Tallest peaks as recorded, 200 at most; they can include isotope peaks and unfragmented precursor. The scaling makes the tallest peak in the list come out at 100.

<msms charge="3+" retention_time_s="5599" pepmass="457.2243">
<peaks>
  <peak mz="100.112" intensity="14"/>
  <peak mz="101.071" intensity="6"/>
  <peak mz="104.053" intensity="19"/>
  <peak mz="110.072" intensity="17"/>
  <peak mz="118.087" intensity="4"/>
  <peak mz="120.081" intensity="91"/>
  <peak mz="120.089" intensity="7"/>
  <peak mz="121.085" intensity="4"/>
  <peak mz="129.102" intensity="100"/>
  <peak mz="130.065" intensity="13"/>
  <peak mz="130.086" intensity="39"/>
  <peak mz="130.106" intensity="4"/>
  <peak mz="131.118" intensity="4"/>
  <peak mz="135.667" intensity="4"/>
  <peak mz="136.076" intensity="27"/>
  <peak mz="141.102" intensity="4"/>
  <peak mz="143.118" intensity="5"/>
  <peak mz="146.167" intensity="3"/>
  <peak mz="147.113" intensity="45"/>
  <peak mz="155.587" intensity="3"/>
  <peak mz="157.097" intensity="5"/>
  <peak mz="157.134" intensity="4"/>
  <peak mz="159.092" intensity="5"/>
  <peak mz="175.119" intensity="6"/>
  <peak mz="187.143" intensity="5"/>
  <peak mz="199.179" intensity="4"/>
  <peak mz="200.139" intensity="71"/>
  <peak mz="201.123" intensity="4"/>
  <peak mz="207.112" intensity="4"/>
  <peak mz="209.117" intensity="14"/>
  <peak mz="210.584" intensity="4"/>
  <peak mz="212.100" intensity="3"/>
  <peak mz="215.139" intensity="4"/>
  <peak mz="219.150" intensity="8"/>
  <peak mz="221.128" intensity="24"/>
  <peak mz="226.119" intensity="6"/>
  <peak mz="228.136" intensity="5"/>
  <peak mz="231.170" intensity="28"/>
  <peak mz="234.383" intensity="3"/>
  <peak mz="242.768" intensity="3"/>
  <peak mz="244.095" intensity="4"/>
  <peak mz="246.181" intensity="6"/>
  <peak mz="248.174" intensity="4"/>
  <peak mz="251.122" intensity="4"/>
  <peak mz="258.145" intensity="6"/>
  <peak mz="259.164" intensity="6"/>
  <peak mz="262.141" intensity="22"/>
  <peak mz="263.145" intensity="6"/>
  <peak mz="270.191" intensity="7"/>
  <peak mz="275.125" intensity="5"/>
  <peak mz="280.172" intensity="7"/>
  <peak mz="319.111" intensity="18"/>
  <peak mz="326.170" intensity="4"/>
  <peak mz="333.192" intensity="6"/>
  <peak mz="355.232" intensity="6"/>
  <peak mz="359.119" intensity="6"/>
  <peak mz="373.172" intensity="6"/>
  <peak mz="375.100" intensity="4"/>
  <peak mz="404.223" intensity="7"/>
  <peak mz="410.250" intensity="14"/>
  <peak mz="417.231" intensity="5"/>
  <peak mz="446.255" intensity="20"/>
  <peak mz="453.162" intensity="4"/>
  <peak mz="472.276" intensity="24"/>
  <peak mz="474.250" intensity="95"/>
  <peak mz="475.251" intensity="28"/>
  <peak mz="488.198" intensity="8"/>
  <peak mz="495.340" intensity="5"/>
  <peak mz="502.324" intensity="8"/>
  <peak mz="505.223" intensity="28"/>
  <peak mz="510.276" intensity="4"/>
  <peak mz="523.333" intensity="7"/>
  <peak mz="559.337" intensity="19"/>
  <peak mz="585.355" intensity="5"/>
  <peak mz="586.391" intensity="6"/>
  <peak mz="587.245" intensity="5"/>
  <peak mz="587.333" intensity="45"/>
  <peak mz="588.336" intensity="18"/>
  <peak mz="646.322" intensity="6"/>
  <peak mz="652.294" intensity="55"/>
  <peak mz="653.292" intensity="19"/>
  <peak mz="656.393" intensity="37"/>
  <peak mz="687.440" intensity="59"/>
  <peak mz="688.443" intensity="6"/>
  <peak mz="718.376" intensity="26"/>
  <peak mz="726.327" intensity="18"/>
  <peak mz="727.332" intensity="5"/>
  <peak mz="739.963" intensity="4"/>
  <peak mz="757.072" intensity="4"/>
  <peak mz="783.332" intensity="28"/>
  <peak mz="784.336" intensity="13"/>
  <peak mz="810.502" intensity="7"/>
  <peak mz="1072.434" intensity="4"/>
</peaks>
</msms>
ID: RIM(ox)GLMFNEDK 0.99
Modified residues: oxidation on M3 | Elemental formula: C58H96N16O18S2 | Theoretical neutral mass: 1368.6530 Da | Precursor error: -1.4 ppm | Backbone bonds with an ion: 8 of 10 | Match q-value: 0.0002 | Source protein: Chaperone protein DnaK (dnaK, P55994) | Location: 71-81 | Species: Helicobacter pylori | Residues whose order the peaks leave open: R1-I2, N8-E9
Fragment assignments: 104.053 (imm M), 120.081 (imm F), 121.085 (imm F isotope), 129.102 (y1-H2O), 130.086 (y1-NH3), 130.106 (y1-H2O isotope), 147.113 (y1), 209.117 (b3^2), 244.095 (int NE), 262.141 (y2), 263.145 (y2 isotope), 270.191 (b2), 359.119 (int NED), 373.172 (y3-H2O), 410.250 (b4-CH4SO), 417.231 (b3), 446.255 (a4), 474.250 (b4), 475.251 (b4 isotope), 488.198 (y4-NH3), 505.223 (y4), 523.333 (b5-CH4SO), 559.337 (a5), 587.333 (b5), 588.336 (b5 isotope), 652.294 (y5), 653.292 (y5 isotope), 718.376 (b6), 783.332 (y6), 784.336 (y6 isotope)

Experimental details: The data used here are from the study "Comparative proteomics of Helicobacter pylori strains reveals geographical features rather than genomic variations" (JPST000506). The sample: organism: Helicobacter pylori. The peptides come from proteins digested with trypsin.